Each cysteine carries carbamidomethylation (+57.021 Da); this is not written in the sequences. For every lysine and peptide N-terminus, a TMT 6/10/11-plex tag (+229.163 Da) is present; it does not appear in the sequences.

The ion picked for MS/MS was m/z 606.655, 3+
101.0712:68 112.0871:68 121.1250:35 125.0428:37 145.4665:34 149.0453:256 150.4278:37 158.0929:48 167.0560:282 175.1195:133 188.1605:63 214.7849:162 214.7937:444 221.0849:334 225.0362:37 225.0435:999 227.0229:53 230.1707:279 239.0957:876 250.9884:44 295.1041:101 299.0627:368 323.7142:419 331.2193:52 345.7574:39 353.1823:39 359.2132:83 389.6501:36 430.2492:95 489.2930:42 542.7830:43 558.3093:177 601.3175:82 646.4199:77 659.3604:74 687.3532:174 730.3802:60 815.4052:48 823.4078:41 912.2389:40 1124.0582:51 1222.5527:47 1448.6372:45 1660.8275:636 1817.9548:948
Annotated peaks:
| m/z | ion |
|---|---|
| 175.1195 | y1 +R |
| 646.4199 | y4 +GKG |
| 323.7142 | y4++ |
| 730.3802 | y11++ |
| 359.2132 | b1 +E |
| 430.2492 | b2 +A |
| 558.3093 | b3 +Q |
| 687.3532 | b4 +E |
| 815.4052 | b5 +Q |
| 158.0929 | y1-NH3 |
| 331.2193 | a1 |
| 659.3604 | a4 |
| 1817.9548 | prec |
| 101.0712 | immonium Q |
| 112.0871 | immonium R-NH3 |
| 230.1707 | whole tag |
Best candidate: EAQEQQNDGKGR
How sure: 99%
Lower-ranked matches: n/a
Modifications: only the fixed ones | Monoisotopic mass: 1816.9433 Da | Share of listed intensity explained: 35% | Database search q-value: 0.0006 | Organism: Homo sapiens | Neutral mass: 1816.943 Da | Stretches of unproven order: Q6-D8, G9-G11

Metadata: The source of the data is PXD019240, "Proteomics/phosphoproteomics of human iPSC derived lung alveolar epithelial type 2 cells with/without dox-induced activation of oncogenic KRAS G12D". The sample material stems from Homo sapiens. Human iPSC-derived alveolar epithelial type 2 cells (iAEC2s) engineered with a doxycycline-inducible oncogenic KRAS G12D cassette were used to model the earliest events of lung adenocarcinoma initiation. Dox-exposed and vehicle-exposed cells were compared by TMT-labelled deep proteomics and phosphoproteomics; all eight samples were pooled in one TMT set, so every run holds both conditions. Sample conditions: strain: iPSC line with NKX2-1 GFP and SFTPC tdTomato reporters; material: iPSC-derived alveolar epithelial type 2 cells; genotype: doxycycline-inducible KRAS G12D in AAVS1; extract: whole proteome; tmt mix: doxycycline vs vehicle. The proteins were cleaved with trypsin. The spectra were recorded on Q Exactive HF-X. The software merged each recognised isotope cluster into one peak at charge 1.